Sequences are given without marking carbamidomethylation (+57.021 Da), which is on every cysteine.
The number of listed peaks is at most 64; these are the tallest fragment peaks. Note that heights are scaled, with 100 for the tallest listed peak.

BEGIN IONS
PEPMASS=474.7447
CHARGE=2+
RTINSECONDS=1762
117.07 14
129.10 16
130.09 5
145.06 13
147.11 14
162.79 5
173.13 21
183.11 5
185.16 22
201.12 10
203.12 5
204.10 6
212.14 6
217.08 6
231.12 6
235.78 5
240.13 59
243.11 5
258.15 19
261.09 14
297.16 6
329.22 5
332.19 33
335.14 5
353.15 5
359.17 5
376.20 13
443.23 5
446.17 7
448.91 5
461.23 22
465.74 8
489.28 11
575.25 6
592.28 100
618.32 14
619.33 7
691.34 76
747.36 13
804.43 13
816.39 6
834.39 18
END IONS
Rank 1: GSLVMEGQK 99%
Chemical formula: C39H69N11O14S | Monoisotopic mass: 947.4746 Da | Precursor mass error: +0.2 ppm | Share of listed intensity explained: 72% | Bond coverage: 6 of 8 | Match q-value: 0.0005 | Protein match: Alpha-2-macroglobulin-like protein 1 (A2ML1, A8K2U0) | Location: 497-505 | Measured neutral mass: 947.475 Da | Order taken from the database: G1-S2, G7-Q8
Annotation:
| m/z | ion |
|---|---|
| 117.07 | a2 |
| 129.10 | y1-H2O |
| 130.09 | y1-NH3 |
| 145.06 | b2 |
| 147.11 | y1 |
| 173.13 | int SL-CO |
| 183.11 | int SL-H2O |
| 201.12 | int SL |
| 231.12 | y4^2+ |
| 240.13 | b3-H2O |
| 258.15 | b3 |
| 261.09 | int ME |
| 332.19 | y3 |
| 446.17 | int MEGQ |
| 461.23 | y4 |
| 465.74 | precursor-H2O^2+ |
| 575.25 | y5-NH3 |
| 592.28 | y5 |
| 691.34 | y6 |
| 804.43 | y7 |

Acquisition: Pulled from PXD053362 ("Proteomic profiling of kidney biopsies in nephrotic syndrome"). Organism of origin: Homo sapiens. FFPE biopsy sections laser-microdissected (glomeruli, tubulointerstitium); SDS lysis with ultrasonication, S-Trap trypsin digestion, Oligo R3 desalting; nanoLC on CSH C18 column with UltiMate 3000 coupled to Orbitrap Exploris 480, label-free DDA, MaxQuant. Sample details: material: laser-microdissected kidney biopsy tissue (FFPE); clinical group: idiopathic nephrotic syndrome. Proteolysis: trypsin. Run on Orbitrap Exploris 480, fragmented with HCD.